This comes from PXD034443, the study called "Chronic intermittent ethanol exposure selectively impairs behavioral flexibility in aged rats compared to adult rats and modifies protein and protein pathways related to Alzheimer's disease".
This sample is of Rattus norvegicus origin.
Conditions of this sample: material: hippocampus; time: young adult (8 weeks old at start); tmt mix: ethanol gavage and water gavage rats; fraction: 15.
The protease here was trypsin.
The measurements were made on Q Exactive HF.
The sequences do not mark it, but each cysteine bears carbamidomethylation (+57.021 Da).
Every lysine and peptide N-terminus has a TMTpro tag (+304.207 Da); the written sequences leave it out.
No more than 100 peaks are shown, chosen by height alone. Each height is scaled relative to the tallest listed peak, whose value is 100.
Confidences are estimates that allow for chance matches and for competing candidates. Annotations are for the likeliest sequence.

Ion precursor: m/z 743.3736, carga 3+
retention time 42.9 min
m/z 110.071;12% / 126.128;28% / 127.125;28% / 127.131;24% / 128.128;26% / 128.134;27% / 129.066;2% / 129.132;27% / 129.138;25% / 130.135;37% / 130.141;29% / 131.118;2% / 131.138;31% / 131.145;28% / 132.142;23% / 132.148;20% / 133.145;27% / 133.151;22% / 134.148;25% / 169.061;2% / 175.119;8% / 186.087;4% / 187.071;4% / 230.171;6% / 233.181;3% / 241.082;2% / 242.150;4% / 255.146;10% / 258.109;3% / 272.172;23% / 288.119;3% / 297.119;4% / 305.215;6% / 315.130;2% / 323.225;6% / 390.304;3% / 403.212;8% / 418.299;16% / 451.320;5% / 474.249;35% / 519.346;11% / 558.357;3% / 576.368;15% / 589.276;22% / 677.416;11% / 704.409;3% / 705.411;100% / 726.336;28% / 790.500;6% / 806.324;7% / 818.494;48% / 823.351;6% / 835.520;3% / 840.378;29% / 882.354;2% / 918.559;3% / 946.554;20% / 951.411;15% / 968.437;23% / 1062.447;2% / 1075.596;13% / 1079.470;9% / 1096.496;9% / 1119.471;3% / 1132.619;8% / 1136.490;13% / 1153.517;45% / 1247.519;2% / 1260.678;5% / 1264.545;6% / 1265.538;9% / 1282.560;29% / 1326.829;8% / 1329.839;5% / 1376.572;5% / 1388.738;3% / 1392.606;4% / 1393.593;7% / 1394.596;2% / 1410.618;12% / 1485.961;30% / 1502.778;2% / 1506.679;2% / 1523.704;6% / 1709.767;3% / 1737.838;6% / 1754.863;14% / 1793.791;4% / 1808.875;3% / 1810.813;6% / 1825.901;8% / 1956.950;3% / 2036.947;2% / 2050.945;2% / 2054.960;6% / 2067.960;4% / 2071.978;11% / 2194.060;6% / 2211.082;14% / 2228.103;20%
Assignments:
175.119,y1
272.172,y2
403.212,y3
474.249,y4
589.276,y5
726.336,y6
840.378,y7
968.437,y8
1096.496,y9
1153.517,y10
1282.560,y11
1410.618,y12
1523.704,y13
1709.767,y15
1810.813,y16
418.299,b1
519.346,b2
576.368,b3
705.411,b4
818.494,b5
946.554,b6
1075.596,b7
1132.619,b8
1260.678,b9
1388.738,b10
1502.778,b11
1754.863,b13
1825.901,b14
1956.950,b15
255.146,y2-NH3
823.351,y7-NH3
951.411,y8-NH3
1079.470,y9-NH3
1136.490,y10-NH3
1264.545,y11-H2O
1265.538,y11-NH3
1392.606,y12-H2O
1393.593,y12-NH3
1506.679,y13-NH3
1793.791,y16-NH3
558.357,b3-H2O
1737.838,b13-NH3
1808.875,b14-NH3
390.304,a1
677.416,a4
790.500,a5
918.559,a6
2228.103,prec
169.061,internal GE-H2O
186.087,internal GQ
187.071,internal GE
242.150,internal LQ
258.109,internal QE
288.119,internal TGE
297.119,internal QEG-H2O
315.130,internal QEG
110.071,imm H
305.215,cleaved tag
126.128,tag reporter
127.125,tag reporter
127.131,tag reporter
128.128,tag reporter
128.134,tag reporter
129.132,tag reporter
129.138,tag reporter
130.135,tag reporter
130.141,tag reporter
131.138,tag reporter
131.145,tag reporter
132.142,tag reporter
132.148,tag reporter
133.145,tag reporter
133.151,tag reporter
134.148,tag reporter
1394.596,y12-NH3 M+1
Peptide: LTGELQEGQQNHDAMPR
Estimated probability: 0.99
Error: +0.6 ppm; Share of listed intensity explained: 89%; Cleavages seen: 16 of 16; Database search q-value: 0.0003; Protein: Golgi integral membrane protein 4 (Golim4, Q5BJK8); Organism: Rattus norvegicus; Order not shown by the fragments: none